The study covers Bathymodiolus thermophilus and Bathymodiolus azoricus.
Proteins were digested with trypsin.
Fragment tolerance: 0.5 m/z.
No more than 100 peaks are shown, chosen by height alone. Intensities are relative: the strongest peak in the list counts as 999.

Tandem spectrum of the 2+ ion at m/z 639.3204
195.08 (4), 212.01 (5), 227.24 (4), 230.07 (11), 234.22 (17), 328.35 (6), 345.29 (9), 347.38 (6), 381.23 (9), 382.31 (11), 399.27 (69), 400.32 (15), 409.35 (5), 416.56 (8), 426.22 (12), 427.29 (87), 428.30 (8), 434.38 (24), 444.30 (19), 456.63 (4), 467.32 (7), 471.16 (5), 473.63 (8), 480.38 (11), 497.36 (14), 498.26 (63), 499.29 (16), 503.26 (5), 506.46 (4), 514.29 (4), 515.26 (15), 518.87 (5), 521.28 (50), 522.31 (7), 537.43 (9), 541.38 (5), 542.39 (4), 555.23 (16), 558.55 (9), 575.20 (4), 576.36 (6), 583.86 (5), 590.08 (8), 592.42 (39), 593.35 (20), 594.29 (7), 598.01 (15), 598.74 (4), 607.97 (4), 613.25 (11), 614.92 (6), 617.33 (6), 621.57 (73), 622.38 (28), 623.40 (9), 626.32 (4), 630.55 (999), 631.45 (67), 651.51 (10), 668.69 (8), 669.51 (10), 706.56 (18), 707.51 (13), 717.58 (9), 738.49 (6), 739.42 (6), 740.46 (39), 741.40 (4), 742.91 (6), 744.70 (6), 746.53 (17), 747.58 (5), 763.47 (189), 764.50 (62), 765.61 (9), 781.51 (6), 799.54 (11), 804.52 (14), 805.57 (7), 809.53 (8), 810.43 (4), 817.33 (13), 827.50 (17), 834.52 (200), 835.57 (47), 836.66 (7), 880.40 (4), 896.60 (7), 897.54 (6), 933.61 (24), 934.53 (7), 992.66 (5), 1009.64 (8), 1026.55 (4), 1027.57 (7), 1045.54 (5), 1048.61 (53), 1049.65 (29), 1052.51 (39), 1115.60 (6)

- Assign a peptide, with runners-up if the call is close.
  1. QTDVAGNASSISK 0.99

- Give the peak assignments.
  434.38	y4
521.28	y5
592.42	y6
763.47	y8
834.52	y9
933.61	y10
1048.61	y11
427.29	b4-17
498.26	b5-17
740.46	b8-17
630.55	parent-18(2+)
428.30	b4-17+i
499.29	b5-17+i
522.31	y5+i
593.35	y6+i
741.40	b8-17+i
764.50	y8+i
835.57	y9+i
934.53	y10+i
1049.65	y11+i

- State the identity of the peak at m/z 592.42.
  Peak at m/z 592.42, assigned y6: the last 6 residues (ASSISK), charge 1+.

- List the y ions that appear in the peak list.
  y4, y5, y6, y8, y9, y10 and y11.